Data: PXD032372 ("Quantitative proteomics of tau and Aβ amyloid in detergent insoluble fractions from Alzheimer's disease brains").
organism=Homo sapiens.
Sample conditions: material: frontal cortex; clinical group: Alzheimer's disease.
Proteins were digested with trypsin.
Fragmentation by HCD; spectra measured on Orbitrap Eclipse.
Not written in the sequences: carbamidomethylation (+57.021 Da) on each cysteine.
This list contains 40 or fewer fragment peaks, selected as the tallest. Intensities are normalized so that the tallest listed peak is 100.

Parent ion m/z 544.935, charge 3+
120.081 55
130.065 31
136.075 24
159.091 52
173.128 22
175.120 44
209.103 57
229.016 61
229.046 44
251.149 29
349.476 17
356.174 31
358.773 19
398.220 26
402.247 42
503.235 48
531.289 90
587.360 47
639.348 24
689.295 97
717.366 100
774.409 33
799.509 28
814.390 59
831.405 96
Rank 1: HAFFEGLNWENIR [99%]
Elemental formula: C76H105N21O20 | Monoisotopic mass: 1631.7845 Da | Share of listed intensity explained: 66% | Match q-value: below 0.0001
Labelled peaks:
120.081 55 Imm-F
130.065 31 n/a
136.075 24 n/a
159.091 52 Imm-W
173.128 22 n/a
175.120 44 y1
209.103 57 b2
229.016 61 n/a
229.046 44 n/a
251.149 29 n/a
349.476 17 n/a
356.174 31 b3
358.773 19 n/a
398.220 26 n/a
402.247 42 y3
503.235 48 b4
531.289 90 y4
587.360 47 n/a
639.348 24 n/a
689.295 97 b6
717.366 100 y5
774.409 33 n/a
799.509 28 n/a
814.390 59 y6-NH3
831.405 96 y6